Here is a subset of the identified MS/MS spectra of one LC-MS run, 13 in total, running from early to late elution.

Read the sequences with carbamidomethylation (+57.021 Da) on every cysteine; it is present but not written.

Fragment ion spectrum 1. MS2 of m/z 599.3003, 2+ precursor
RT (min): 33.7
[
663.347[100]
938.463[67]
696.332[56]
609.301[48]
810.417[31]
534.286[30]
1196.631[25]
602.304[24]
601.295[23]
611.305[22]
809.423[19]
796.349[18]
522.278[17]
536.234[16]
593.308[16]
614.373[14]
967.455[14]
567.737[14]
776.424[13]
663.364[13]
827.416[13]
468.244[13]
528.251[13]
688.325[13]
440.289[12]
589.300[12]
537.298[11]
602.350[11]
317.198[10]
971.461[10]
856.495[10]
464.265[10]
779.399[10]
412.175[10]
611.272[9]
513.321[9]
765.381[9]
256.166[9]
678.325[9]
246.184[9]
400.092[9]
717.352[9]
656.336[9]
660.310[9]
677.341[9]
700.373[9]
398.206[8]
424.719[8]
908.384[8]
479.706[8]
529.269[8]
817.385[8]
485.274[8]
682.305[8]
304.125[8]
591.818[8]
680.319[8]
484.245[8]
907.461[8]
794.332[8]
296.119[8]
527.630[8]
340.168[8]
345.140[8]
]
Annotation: 589.300 (b5); 609.301 (y5); 678.325 (y6-H2O); 696.332 (y6); 809.423 (y7); 938.463 (y8)
Call: MKEISPSYSR
How sure: probable, 90%
Calculated monoisotopic mass: 1196.5860 Da
Error: +0.1 ppm
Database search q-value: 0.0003

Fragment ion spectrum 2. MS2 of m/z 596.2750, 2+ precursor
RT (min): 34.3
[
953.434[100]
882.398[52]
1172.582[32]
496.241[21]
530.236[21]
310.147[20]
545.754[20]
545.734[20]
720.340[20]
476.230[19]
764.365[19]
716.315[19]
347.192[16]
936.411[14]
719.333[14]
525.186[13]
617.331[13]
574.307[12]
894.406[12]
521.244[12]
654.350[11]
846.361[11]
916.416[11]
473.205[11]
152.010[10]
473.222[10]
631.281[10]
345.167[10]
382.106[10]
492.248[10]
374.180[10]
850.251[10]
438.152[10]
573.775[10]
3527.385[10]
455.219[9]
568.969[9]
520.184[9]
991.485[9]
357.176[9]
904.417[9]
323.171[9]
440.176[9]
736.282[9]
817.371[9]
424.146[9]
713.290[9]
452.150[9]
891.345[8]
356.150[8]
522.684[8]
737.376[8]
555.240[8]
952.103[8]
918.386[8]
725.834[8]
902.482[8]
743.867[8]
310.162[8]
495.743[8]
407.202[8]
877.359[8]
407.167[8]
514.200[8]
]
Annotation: 310.147 (b3); 347.192 (y3); 476.230 (y4); 530.236 (b5); 545.754 (y9(2+)); 716.315 (b6); 719.333 (y6); 882.398 (y7); 936.411 (y8-NH3); 953.434 (y8)
Call: THAYGWEAEK
How sure: confident, 99%
Calculated monoisotopic mass: 1190.5356 Da
Error: -0.2 ppm
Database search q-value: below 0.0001

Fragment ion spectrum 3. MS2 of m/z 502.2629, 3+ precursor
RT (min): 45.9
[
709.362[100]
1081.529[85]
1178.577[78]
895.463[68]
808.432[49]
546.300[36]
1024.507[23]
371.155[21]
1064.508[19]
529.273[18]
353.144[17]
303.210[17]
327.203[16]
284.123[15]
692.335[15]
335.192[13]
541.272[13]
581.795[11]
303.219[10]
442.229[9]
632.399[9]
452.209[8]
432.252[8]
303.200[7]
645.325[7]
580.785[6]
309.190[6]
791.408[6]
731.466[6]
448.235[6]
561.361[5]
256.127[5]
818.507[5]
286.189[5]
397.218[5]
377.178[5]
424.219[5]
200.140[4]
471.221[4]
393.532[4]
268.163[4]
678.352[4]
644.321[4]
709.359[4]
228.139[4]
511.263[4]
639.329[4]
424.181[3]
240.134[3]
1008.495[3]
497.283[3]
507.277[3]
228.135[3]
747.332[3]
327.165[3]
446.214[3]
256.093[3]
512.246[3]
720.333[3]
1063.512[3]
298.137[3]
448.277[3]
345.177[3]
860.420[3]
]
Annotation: 200.140 (a2); 228.135 (b2); 284.123 (internal PGE); 286.189 (y2-NH3); 309.190 (b3-H2O); 327.203 (b3); 371.155 (internal PGES); 393.532 (y10(3+)); 448.235 (y7(2+)); 529.273 (y4-NH3); 541.272 (y9(2+)); 546.300 (y4); 580.785 (y10-H2O(2+)); 639.329 (y11(2+)); 692.335 (y5-NH3); 709.362 (y5); 791.408 (y6-NH3); 808.432 (y6); 895.463 (y7); 1024.507 (y8); 1063.512 (y9-H2O); 1064.508 (y9-NH3); 1081.529 (y9); 1178.577 (y10)
Call: NLVPGESVYNEKR
How sure: confident, 99%
Calculated monoisotopic mass: 1503.7682 Da
Error: -0.9 ppm
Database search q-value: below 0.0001

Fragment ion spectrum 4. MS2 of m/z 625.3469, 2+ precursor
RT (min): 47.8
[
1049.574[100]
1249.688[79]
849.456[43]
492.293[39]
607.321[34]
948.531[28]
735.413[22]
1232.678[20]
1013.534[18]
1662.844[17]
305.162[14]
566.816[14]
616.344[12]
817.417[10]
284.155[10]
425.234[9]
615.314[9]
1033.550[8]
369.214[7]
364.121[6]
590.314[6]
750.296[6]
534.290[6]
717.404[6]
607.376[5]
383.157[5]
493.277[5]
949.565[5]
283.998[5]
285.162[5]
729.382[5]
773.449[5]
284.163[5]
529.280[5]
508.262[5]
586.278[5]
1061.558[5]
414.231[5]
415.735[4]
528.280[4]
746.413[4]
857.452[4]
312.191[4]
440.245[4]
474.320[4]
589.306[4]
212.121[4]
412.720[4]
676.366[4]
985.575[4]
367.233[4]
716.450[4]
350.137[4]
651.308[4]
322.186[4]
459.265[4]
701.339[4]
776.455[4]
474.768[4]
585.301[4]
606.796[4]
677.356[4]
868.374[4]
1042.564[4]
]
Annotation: 284.163 (b3-H2O); 305.162 (y2-NH3); 322.186 (y2); 425.234 (y7(2+)); 474.768 (y8(2+)); 492.293 (y4); 529.280 (b10-H2O(2+)); 589.306 (y5-H2O); 607.321 (y5); 616.344 (parent-H2O(2+)); 717.404 (y6-H2O); 735.413 (y6); 849.456 (y7); 948.531 (y8); 1049.574 (y9); 1249.688 (parent)
Call: TVTVNKDGIFR
How sure: confident, 99%
Calculated monoisotopic mass: 1248.6826 Da
Error: -2.7 ppm
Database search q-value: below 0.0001

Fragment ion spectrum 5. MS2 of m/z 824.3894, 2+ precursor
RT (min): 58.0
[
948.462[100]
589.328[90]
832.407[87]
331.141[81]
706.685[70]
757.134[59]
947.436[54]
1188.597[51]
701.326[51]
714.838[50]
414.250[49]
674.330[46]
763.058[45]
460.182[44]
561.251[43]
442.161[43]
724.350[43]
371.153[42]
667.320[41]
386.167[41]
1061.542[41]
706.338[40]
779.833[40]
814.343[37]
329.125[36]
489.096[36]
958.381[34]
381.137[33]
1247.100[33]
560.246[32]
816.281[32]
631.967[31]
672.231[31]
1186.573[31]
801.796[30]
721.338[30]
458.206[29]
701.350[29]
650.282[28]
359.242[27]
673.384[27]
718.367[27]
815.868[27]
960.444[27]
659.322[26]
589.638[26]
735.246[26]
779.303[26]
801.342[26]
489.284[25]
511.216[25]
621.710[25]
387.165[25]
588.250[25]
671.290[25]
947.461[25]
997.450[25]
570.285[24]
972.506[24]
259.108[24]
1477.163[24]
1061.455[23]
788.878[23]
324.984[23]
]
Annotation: 331.141 (b3); 359.242 (y3); 386.167 (internal QEQ); 460.182 (b4); 560.246 (a5); 588.250 (b5); 589.328 (y5); 659.322 (y11(2+)); 701.326 (b6); 701.350 (y6-NH3); 714.838 (y12-NH3(2+)); 718.367 (y6); 788.878 (y13(2+)); 815.868 (parent-NH3(2+)); 832.407 (y7); 947.436 (y8); 1188.597 (y10)
Call: AMQEQLDNETEALR
How sure: confident, 99%
Calculated monoisotopic mass: 1646.7570 Da
Error: +4.4 ppm
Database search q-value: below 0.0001

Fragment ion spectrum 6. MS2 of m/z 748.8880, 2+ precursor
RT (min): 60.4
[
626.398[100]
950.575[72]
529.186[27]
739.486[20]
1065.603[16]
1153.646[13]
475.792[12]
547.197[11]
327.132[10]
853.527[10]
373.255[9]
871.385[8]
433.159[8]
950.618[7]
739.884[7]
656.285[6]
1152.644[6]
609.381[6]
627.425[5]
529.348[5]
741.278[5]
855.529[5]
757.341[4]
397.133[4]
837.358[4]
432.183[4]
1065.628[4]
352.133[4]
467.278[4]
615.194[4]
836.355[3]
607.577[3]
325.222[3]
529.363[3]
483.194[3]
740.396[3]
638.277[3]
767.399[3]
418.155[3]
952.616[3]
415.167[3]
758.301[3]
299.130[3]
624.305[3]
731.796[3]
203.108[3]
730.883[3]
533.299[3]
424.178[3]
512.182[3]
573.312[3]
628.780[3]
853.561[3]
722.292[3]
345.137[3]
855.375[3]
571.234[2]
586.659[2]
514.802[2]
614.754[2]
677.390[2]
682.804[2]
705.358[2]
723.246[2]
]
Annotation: 327.132 (b3-H2O); 345.137 (b3); 373.255 (y3); 433.159 (internal TESD); 467.278 (y9-NH3(2+)); 475.792 (y9(2+)); 529.186 (b5-H2O); 529.348 (y5); 533.299 (y10(2+)); 547.197 (b5); 609.381 (y6-NH3); 626.398 (y6); 739.486 (y7); 739.884 (parent-H2O(2+)); 741.278 (b7-NH3); 758.301 (b7); 853.527 (y8); 871.385 (b8); 950.575 (y9); 1065.603 (y10); 1152.644 (y11)
Call: NTESDPNLPGVVVR
How sure: confident, 99%
Calculated monoisotopic mass: 1495.7631 Da
Error: -1.1 ppm
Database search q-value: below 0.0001

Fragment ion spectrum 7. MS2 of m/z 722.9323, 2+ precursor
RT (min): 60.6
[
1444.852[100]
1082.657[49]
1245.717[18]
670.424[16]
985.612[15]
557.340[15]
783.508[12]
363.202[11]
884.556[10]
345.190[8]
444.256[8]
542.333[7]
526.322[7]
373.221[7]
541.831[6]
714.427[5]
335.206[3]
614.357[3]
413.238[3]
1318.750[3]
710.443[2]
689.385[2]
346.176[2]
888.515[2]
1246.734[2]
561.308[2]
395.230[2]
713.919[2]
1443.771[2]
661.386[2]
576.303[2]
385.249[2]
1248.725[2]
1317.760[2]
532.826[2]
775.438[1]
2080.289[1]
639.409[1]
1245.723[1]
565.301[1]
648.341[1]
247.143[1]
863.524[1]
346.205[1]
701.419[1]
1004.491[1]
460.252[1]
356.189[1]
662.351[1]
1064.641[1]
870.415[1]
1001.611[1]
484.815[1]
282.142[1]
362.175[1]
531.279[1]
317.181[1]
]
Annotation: 335.206 (a3); 345.190 (b3-H2O); 346.176 (b3-NH3); 356.189 (y3-NH3); 363.202 (b3); 373.221 (y3); 413.238 (internal PTTL); 444.256 (y4); 460.252 (b4); 526.322 (internal PTTLI); 532.826 (y10-H2O(2+)); 541.831 (y10(2+)); 542.333 (y10(2+) M+1); 557.340 (y5); 561.308 (b5); 614.357 (y11-H2O(2+)); 639.409 (internal PTTLIL); 662.351 (b6); 670.424 (y6); 713.919 (parent-H2O(2+)); 775.438 (b7); 783.508 (y7); 884.556 (y8); 888.515 (b8); 985.612 (y9); 1001.611 (b9); 1064.641 (y10-H2O); 1082.657 (y10); 1245.723 (y11); 1444.852 (parent)
Call: KAYPTTLILAPTR
How sure: confident, 99%
Calculated monoisotopic mass: 1443.8449 Da
Error: +3.5 ppm
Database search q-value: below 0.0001

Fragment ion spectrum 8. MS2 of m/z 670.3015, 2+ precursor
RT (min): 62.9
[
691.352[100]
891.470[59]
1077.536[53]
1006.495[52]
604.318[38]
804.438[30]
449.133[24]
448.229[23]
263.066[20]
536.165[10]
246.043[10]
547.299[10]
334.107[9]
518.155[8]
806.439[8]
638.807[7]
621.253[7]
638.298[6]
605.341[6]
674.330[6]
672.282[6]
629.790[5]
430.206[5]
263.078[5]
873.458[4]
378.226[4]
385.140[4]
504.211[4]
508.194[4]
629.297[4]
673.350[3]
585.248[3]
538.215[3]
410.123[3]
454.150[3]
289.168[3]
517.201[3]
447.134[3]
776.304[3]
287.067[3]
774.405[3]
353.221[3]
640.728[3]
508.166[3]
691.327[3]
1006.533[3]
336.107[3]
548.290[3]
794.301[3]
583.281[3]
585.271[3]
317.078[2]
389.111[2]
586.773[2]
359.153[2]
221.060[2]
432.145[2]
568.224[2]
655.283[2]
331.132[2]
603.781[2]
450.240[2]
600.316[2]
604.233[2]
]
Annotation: 263.066 (b2); 334.107 (b3); 430.206 (internal SGVW); 448.229 (y3); 449.133 (b4); 518.155 (b5-H2O); 536.165 (b5); 547.299 (y4); 585.248 (b6-CH4SO); 603.781 (y11-H2O(2+)); 604.318 (y5); 638.298 (parent-CH4SO(2+)); 672.282 (b7-CH4SO); 674.330 (y6-NH3); 691.352 (y6); 804.438 (y7); 873.458 (y8-H2O); 891.470 (y8); 1006.495 (y9); 1077.536 (y10)
Call: DM(ox)ADSISGVWSR
How sure: confident, 99%
Calculated monoisotopic mass: 1338.5874 Da
Error: +0.8 ppm
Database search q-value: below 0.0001

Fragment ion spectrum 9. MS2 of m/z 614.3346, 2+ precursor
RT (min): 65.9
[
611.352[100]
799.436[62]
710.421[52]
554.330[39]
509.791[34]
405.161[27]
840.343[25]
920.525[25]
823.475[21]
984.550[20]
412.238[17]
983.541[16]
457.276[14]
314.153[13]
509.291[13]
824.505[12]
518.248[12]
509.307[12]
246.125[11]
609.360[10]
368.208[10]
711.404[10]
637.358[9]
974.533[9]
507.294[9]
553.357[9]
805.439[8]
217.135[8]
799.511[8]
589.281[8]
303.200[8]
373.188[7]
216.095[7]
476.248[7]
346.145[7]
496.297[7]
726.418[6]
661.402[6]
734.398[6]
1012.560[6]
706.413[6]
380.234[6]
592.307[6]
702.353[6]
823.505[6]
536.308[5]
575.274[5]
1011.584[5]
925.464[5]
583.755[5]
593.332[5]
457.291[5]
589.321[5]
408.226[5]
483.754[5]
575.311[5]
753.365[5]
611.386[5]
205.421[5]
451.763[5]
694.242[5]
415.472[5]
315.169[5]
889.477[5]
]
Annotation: 217.135 (a2); 303.200 (y3); 373.188 (internal CLV); 405.161 (b3); 408.226 (internal PPGVG); 457.276 (y5); 483.754 (y10-NH3(2+)); 518.248 (b4); 554.330 (y6); 611.352 (y7); 710.421 (y8); 823.505 (y9); 925.464 (b9); 983.541 (y10)
Call: IMCLVGPPGVGK
How sure: confident, 99%
Calculated monoisotopic mass: 1226.6515 Da
Error: +2.5 ppm
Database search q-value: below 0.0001

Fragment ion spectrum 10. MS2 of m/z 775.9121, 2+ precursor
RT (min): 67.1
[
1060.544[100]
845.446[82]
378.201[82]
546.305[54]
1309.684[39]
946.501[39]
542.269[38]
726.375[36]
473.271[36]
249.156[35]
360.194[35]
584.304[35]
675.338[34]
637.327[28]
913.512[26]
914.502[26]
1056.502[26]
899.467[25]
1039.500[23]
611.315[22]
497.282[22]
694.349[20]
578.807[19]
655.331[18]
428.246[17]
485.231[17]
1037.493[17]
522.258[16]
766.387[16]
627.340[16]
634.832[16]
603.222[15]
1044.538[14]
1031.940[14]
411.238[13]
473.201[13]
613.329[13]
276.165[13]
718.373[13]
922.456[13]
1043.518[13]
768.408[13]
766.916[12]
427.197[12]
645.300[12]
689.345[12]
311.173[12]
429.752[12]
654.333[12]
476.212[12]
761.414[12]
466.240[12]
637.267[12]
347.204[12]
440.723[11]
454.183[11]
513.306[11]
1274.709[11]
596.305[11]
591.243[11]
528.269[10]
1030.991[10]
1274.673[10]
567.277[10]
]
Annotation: 249.156 (a2); 276.165 (y2); 347.204 (y3); 360.194 (b3-H2O); 378.201 (b3); 473.271 (b4-H2O); 522.258 (y10-NH3(2+)); 546.305 (y5); 578.807 (y11-NH3(2+)); 675.338 (y6); 689.345 (b6-NH3); 766.916 (parent-H2O(2+)); 845.446 (y8); 946.501 (y9); 1043.518 (y10-NH3); 1060.544 (y10); 1274.673 (y12)
Call: YLTINTAVEQAATR
How sure: confident, 99%
Calculated monoisotopic mass: 1549.8100 Da
Error: -0.2 ppm
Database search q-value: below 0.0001

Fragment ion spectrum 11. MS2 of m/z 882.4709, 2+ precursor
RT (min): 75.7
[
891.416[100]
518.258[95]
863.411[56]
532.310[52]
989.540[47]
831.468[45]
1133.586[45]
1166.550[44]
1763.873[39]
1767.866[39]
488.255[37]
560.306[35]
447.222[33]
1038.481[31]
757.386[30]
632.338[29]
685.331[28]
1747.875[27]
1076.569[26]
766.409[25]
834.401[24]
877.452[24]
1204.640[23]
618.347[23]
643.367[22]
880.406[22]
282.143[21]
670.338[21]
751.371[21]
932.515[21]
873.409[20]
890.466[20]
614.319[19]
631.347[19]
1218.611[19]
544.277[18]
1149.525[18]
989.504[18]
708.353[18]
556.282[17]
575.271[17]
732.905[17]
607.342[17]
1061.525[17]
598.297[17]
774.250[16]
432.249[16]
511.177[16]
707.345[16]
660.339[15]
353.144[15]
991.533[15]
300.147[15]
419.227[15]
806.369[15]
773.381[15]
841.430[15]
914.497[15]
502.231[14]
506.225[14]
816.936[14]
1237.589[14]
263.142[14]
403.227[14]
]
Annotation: 282.143 (b3-H2O); 419.227 (a4); 432.249 (y4); 447.222 (b4); 532.310 (a5); 560.306 (b5); 631.347 (b6); 732.905 (y16(2+)); 757.386 (b8-H2O); 816.936 (y18-H2O(2+)); 831.468 (y9); 914.497 (y10-H2O); 932.515 (y10); 989.540 (y11); 1076.569 (y12); 1133.586 (y13); 1204.640 (y14)
Call: LDAFIAGSGTGGTIAGISR
How sure: confident, 99%
Calculated monoisotopic mass: 1762.9214 Da
Error: +3.3 ppm
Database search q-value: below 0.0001

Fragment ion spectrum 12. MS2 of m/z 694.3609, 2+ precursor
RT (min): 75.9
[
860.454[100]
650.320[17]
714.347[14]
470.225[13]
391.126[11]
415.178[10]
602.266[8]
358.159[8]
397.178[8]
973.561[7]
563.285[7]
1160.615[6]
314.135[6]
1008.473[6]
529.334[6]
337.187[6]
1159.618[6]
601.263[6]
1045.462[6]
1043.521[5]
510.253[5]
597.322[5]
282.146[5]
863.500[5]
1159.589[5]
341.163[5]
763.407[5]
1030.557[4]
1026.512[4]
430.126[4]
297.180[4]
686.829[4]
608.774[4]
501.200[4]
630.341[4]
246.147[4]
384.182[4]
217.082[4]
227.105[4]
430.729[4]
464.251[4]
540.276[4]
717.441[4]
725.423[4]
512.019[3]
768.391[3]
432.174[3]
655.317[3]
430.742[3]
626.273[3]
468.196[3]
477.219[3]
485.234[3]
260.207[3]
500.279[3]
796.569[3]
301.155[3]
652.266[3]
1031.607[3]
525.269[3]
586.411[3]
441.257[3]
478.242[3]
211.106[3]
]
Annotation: 211.106 (b2-H2O); 358.159 (b3); 391.126 (internal SGDM); 397.178 (b4-H2O); 415.178 (b4); 430.729 (y8(2+)); 470.225 (internal PISGD); 510.253 (b5-H2O); 563.285 (y5); 601.263 (internal PISGDM); 650.320 (y6); 763.407 (y7); 860.454 (y8); 1030.557 (y10); 1159.589 (y11)
Call: EVEGLPISGDMIK
How sure: confident, 99%
Calculated monoisotopic mass: 1386.7065 Da
Error: +0.6 ppm
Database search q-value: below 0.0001

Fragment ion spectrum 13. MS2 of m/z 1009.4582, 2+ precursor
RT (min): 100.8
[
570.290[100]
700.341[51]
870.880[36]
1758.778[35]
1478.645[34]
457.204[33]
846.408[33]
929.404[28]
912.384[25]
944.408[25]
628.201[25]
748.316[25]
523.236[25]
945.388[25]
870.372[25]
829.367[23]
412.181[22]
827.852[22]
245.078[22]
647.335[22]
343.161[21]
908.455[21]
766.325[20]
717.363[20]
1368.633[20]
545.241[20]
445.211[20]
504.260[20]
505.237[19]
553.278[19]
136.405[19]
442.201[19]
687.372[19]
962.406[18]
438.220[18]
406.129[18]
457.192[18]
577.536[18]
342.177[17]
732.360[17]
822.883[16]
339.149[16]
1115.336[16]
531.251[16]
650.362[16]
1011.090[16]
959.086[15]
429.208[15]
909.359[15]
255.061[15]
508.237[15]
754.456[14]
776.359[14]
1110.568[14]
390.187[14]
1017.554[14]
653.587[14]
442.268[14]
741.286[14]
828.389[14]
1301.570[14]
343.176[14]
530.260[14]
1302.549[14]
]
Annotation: 342.177 (internal LNN); 343.161 (b3); 429.208 (a4); 457.204 (b4); 505.237 (y4-H2O); 523.236 (y4); 570.290 (b5); 700.341 (b6-NH3); 717.363 (b6); 748.316 (y6-H2O); 766.325 (y6); 828.389 (b7-H2O); 829.367 (b7-NH3); 846.408 (b7); 870.372 (b14-H2O(2+)); 870.880 (b14-NH3(2+)); 1301.570 (y10); 1478.645 (b12-NH3)
Call: DLNNLFEKYDNEFDEL
How sure: probable, 90%
Calculated monoisotopic mass: 2016.8953 Da
Error: +3.3 ppm
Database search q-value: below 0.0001

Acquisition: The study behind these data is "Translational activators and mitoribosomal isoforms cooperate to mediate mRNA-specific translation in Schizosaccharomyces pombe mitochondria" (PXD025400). Sample: Schizosaccharomyces pombe 927. The study identifies translational activators (Cbp7, Cbp8) and partners controlling Cytb and Cox1 synthesis in fission yeast mitochondria. cMyc-tagged Cbp7, Mrh5 and Ppr4 were immunoprecipitated from mitochondrial extracts, with an untagged wild type as control, and co-purifying proteins were identified by LC-MS/MS. Recorded for this sample: material: mitochondria; extract: anti-cMyc immunoprecipitate. Proteins were proteolysed with trypsin. The instrument used was timsTOF Pro.